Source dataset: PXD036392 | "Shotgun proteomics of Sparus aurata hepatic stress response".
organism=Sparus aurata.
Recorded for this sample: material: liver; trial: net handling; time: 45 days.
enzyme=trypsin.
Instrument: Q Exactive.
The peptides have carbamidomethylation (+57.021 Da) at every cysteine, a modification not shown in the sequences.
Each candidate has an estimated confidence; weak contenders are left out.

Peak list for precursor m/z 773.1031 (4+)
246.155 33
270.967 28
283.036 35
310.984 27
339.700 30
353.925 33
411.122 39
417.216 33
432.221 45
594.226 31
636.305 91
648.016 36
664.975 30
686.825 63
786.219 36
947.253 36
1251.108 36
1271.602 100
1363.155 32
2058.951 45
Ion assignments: 246.155 [y2+ +AR], 432.221 [y4+ +GE], 1271.602 [y11+], 636.305 [y11++], 686.825 [y12++ +T]
Best candidate: AEADVVCQEINCGTAVTPTEDLHFGEAR (0.60)
Measured neutral mass: 3088.383 Da